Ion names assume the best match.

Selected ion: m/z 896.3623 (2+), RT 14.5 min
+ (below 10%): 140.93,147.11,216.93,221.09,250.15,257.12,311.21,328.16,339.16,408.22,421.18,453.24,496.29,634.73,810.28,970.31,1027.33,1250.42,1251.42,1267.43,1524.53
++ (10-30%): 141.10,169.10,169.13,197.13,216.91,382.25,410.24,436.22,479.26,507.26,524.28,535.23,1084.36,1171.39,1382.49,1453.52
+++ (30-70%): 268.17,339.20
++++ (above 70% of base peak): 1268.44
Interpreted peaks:
147.11 → y1 +K
421.18 → y4 +GGC(cam)
535.23 → y5 +N
810.28 → y7 +C(cam)D
970.31 → y8 +C(cam)
1027.33 → y9 +G
1084.36 → y10 +G
1171.39 → y11 +S
1268.44 → y12 +P
634.73 → y12²⁺
1382.49 → y13 +N
1453.52 → y14 +A
169.10 → b2 +AP
268.17 → b3 +V
339.20 → b4 +A
410.24 → b5 +A
524.28 → b6 +N
1250.42 → y12-H2O
1251.42 → y12-NH3
250.15 → b3-H2O
507.26 → b6-NH3
141.10 → a2
311.21 → a4
496.29 → a6
169.13 → PV-CO internal
197.13 → PV internal
257.12 → AAN internal
453.24 → PVAAN internal
Best match: APVAANPSGGC(cam)C(cam)DNGGC(cam)K [secure]
Elemental formula: C68H110N24O27S3
Precursor mass error: -1.9 ppm
Share of listed intensity explained: 84%
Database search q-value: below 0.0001
Measured neutral mass: 1790.710 Da
Order taken from the database: A1-P2, C12-D13, G15-C17

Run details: This sample is of Giardia duodenalis assemblage B origin. Conditions of this sample: strain: WBC6; material: trophozoites; genotype: wild type (untransfected); medium: modified TYI-S-33. Digested with trypsin. Instrument used: Q Exactive HF. Fragmentation used: HCD.